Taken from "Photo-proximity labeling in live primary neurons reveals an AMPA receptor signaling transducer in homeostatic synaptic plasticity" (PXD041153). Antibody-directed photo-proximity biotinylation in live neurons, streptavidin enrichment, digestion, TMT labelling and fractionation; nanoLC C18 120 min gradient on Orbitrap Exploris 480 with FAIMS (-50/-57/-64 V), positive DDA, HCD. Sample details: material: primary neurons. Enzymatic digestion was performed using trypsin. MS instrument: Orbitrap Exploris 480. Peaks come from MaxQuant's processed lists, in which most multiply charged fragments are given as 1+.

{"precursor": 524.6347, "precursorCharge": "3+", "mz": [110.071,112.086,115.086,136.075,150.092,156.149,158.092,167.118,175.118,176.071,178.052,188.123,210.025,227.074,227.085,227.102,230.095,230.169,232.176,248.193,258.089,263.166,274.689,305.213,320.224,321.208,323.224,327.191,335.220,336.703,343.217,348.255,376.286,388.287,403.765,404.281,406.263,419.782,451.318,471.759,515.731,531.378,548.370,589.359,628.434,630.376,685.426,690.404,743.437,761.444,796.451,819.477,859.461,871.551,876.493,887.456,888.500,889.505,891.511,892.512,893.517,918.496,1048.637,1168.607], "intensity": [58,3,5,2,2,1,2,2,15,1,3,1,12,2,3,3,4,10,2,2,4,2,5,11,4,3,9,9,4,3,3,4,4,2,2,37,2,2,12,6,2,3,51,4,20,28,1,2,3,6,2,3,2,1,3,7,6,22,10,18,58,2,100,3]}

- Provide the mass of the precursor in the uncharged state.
  The neutral mass is 1570.882 Da, from (m/z − 1.00728) × 3.

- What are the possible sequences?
  [TMTpro]-VPEPC[Carbamidomethyl]HPK[TMTpro], good

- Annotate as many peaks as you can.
  451.318 [y1], 548.370 [y2], 274.689 [y2++], 685.426 [y3], 343.217 [y3++], 471.759 [y5++], 1168.607 [y7], 404.281 [b1], 630.376 [b3], 887.456 [b5], 376.286 [a1], 859.461 [a5], 110.071 [imm H], 305.213 [whole tag]

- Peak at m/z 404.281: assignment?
  Assignment for m/z 404.281: b1, i.e. the first residue (V), charge 1+.

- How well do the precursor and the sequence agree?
  Theoretical m/z 524.6335; mass error +2.3 ppm.